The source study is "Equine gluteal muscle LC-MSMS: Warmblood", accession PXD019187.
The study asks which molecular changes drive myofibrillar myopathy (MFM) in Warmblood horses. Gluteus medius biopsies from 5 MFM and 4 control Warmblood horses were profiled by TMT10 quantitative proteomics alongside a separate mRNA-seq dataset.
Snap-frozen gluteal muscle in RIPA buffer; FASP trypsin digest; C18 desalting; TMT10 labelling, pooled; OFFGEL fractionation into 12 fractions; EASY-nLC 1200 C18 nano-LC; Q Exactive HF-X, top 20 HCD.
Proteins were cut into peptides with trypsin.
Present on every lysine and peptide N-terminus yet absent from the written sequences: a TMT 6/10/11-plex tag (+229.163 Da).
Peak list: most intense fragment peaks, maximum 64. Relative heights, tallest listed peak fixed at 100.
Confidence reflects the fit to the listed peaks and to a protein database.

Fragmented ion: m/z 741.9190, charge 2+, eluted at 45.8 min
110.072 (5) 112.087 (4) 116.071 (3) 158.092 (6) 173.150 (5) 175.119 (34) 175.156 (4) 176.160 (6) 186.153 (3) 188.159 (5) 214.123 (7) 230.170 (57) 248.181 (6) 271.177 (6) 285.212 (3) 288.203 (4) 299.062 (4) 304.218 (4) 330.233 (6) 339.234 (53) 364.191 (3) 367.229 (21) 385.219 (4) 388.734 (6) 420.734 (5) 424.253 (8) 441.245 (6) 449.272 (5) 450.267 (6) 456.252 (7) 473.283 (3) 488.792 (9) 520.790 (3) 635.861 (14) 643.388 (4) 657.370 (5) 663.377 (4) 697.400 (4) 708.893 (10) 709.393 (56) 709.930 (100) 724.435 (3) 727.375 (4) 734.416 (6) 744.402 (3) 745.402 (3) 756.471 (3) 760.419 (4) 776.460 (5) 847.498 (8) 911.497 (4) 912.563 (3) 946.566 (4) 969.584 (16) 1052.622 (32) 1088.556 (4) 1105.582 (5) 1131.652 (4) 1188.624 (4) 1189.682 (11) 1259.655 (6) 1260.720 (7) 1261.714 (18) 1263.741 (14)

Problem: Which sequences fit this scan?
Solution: HM(ox)GGVLAVANIR
Reliability: confident, 99%
Next best: none

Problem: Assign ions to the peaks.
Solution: 230.170 is intact tag | 339.234 is a1 | 175.119 is y1 | 1052.622 is y11-CH4SO | 367.229 is b1 | 969.584 is y10 | 847.498 is b7-CH4SO | 456.252 is b7^2+ | 271.177 is y2-NH3 | 158.092 is y1-NH3 | 450.267 is b2-CH4SO | 420.734 is b6^2+ | 776.460 is b6-CH4SO | 110.072 is H immonium | 1131.652 is b10-CH4SO | 112.087 is R-NH3 immonium | 911.497 is b7 | 663.377 is b5-CH4SO | 727.375 is b5 | 643.388 is y6 | 946.566 is b8-CH4SO | 288.203 is y2 | 385.219 is y3-NH3 | 912.563 is y9 | 756.471 is y7 | 473.283 is y4

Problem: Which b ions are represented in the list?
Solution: b1, b5, b6 and b7.

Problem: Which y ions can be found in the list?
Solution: y1, y2, y4, y6, y7, y9 and y10.

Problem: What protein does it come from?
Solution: Prolyl endopeptidase (PREP, A0A9L0R1L6), residues 499 to 510.

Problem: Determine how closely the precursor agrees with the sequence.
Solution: From the calculated m/z, 741.9243, an error of -7.1 ppm follows.